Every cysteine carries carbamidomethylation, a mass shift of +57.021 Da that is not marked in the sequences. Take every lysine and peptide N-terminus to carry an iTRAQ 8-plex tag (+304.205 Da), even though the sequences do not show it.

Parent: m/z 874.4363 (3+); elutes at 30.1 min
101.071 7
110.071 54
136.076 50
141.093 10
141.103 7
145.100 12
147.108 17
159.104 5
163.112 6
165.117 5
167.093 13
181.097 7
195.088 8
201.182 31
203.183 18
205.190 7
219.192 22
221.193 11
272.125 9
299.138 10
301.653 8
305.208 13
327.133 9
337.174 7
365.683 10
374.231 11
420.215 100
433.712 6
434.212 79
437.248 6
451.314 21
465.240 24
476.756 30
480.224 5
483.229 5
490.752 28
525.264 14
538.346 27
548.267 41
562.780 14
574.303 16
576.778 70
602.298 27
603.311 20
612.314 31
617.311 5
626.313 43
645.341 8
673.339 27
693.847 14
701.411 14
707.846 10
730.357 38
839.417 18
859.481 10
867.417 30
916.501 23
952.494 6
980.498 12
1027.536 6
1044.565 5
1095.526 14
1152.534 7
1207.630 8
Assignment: CHAGHLN(+0.98)GVYYQGGTYSK (prob. 99%)
Modifications: deamidation on N7
Molecular formula: C102[13C]14H173N31[15N]2O34S
Mass error: -3.2 ppm
Intensity explained: 65%
Bond coverage: 16 of 17
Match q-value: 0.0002
Neutral mass: 2620.287 Da
Stretches of unproven order: G14-T15
Peak assignments: 434.212: b5^2; 576.778: b8^2; 110.071: H immonium; 136.076: Y immonium; 626.313: b9^2; 548.267: b7^2; 730.357: b4; 867.417: b5; 490.752: b6^2; 538.346: y2; 602.298: b2; 673.339: b3; 465.240: b1; 916.501: y6; 451.314: y1; 839.417: a5; 574.303: a2; 701.411: y3; 1095.526: b7; 167.093: GH-CO internal; 980.498: b6; 859.481: y5; 365.683: b4^2; 299.138: YY-CO internal; 707.846: b10^2; 272.125: N(+0.98)GV internal; 327.133: YY internal; 301.653: b2^2; 1207.630: y8; 645.341: a3; 195.088: GH internal; 337.174: b3^2; 101.071: Q immonium; 1152.534: b8; 1027.536: y7-NH3; 437.248: a1; 1044.565: y7; 617.311: b9-H2O^2

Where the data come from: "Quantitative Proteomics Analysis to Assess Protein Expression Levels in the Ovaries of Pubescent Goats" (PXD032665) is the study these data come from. Source species: Capra hircus. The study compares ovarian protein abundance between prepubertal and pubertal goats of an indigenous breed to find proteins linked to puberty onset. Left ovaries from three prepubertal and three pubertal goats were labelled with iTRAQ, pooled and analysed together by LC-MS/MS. Sample details: strain: Anhui white goat; material: ovary; itraq mix: prepubertal and pubertal ovaries. Protease for the digest: trypsin. For these measurements the instrument was Q Exactive HF.